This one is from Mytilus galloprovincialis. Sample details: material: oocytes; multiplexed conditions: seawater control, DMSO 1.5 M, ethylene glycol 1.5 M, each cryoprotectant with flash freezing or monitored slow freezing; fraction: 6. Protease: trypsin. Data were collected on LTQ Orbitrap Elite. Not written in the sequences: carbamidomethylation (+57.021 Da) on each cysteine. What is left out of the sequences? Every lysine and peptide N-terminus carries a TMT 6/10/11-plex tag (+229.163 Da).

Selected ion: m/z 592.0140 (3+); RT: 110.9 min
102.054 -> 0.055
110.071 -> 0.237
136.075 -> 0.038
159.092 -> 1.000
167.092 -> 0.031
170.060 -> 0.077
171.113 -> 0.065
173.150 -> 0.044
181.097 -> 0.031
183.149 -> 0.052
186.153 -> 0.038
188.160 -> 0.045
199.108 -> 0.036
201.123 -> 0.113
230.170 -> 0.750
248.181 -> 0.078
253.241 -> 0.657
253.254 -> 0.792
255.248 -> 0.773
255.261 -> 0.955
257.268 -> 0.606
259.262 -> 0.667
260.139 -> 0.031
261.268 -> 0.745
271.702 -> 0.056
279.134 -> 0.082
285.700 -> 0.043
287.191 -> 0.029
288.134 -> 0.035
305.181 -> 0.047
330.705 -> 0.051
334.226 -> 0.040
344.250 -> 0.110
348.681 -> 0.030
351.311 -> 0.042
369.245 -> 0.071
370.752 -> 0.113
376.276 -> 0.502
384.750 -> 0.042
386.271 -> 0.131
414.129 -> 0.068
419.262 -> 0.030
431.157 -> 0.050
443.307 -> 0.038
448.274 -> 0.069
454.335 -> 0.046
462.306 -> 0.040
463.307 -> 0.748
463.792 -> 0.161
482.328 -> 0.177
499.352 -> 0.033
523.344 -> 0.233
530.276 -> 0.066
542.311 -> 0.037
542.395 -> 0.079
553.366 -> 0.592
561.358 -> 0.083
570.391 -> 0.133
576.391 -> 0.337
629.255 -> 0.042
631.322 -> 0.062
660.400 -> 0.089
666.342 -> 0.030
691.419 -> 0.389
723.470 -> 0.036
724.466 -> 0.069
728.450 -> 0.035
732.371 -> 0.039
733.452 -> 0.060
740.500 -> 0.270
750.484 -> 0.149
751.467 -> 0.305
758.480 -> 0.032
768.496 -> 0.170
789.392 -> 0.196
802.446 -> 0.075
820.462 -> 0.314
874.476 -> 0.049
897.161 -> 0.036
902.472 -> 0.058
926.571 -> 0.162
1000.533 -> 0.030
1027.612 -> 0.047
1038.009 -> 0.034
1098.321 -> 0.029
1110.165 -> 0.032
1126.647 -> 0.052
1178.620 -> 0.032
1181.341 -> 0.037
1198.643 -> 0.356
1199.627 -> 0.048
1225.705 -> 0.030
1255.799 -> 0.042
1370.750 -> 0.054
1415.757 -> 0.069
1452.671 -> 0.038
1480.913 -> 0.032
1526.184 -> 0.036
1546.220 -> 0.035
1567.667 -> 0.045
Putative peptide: RLAPTWEDLSK (confidence 0.99)
PTMs: only the fixed ones; Chemical formula: C75[13C]8H134N18[15N]2O22; Monoisotopic mass: 1773.0191 Da; Mass error: +0.6 ppm; Backbone bonds with an ion: 10 of 10; Taxon: Mytilus galloprovincialis; Observed mass: 1773.020 Da; Order taken from the database: none
Explained peaks: immonium E (102.054) | immonium W (159.092) | intact tag (230.170) | b3^2 (285.700) | b4^2 (334.226) | y1 (376.276) | b5^2 (384.750) | b1 (386.271) | WED internal (431.157) | y2 (463.307) | b2-17 (482.328) | b2 (499.352) | b7^2 (542.311) | a3 (542.395) | b3-17 (553.366) | b3 (570.391) | y3 (576.391) | PTWED internal (629.255) | y4 (691.419) | a5 (740.500) | b5-18 (750.484) | b5-17 (751.467) | b5 (768.496) | y5-18 (802.446) | y5 (820.462) | b8 (1198.643) | y10-18 (1370.750)